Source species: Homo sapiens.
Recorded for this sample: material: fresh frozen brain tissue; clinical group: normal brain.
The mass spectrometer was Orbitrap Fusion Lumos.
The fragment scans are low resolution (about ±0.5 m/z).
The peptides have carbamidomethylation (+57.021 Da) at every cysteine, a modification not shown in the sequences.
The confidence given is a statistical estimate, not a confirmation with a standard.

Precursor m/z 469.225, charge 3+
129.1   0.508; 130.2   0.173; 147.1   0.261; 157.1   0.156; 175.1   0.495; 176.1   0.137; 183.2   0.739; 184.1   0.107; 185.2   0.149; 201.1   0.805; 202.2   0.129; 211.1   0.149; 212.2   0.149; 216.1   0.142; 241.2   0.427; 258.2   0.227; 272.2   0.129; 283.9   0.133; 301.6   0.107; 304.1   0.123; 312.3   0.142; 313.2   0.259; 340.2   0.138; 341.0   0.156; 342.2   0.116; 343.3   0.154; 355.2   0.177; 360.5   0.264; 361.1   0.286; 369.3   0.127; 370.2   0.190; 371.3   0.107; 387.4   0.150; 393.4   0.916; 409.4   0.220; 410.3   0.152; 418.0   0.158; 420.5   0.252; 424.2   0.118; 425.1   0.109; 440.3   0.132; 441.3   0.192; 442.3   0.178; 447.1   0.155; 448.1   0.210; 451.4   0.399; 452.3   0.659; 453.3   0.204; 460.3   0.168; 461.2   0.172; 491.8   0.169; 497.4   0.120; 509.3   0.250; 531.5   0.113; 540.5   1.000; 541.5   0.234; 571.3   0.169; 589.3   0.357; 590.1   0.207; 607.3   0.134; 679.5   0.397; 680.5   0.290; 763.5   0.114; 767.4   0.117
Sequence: EVPSKEEPS(ph)PVK [high]
PTMs: phosphorylation on S9
Monoisotopic mass: 1404.6538 Da
Backbone bonds with an ion: 5 of 11
From protein: Microtubule-associated protein 1B (MAP1B, P46821)
Location: 606-617
Precursor neutral mass: 1404.653 Da
Order not fixed by the main ion series: E1-V2, P3-S4, K5-E7, P8-S9, P10-V11
Annotated peaks: 147.1 (y1 +K); 343.3 (y3 +PV); 607.3 (y5 +PS(ph)); 497.4 (y8²⁺ +KEE); 589.3 (y10²⁺ +PS); 393.4 (y10³⁺); 129.1 (y1-H2O); 509.3 (y5-H3PO4); 211.1 (b2-H2O); 201.1 (a2); 540.5 (y10-H3PO4²⁺ or y9²⁺)